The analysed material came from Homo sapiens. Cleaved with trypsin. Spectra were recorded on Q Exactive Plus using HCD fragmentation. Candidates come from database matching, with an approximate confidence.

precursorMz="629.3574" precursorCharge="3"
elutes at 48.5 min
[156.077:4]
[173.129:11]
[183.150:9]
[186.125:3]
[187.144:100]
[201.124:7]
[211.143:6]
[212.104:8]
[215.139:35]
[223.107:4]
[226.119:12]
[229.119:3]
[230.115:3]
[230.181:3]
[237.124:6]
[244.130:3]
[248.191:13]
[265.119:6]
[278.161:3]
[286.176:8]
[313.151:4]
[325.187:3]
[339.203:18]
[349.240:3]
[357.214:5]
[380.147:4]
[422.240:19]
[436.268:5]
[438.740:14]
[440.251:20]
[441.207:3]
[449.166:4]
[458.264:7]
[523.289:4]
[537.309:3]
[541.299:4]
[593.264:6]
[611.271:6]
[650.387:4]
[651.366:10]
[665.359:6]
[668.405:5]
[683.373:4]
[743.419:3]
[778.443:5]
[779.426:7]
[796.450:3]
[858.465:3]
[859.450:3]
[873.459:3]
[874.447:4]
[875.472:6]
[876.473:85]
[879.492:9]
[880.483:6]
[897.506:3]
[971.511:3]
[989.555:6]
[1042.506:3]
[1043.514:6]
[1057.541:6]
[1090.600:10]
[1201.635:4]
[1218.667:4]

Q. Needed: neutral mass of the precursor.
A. 1885.050 Da, which is the difference m/z − 1.00728 multiplied by 3.

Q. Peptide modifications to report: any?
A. Modified: yes (a SILAC label on K18).

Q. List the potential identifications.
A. TIAATPIQTLPQSQSTPK[+4.0251], probability 99%

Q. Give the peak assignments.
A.
  248.191 y(2)
  349.240 y(3)
  436.268 y(4)
  651.366 y(6)
  779.426 y(7)
  876.473 y(8)
  438.740 y(8)++
  989.555 y(9)
  1090.600 y(10)
  1218.667 y(11)
  215.139 b(2)
  286.176 b(3)
  357.214 b(4)
  458.264 b(5)
  668.405 b(7)
  796.450 b(8)
  897.506 b(9)
  230.181 y(2)-H2O
  858.465 y(8)-H2O
  859.450 y(8)-NH3
  1201.635 y(11)-NH3
  339.203 b(4)-H2O
  440.251 b(5)-H2O
  537.309 b(6)-H2O
  650.387 b(7)-H2O
  778.443 b(8)-H2O
  879.492 b(9)-H2O
  880.483 b(9)-NH3
  187.144 a(2)
  183.150 internal PI-CO
  211.143 internal PI
  212.104 internal QT-H2O
  226.119 internal PQ
  230.115 internal QT
  244.130 internal AAT
  313.151 internal PQS
  441.207 internal PQSQ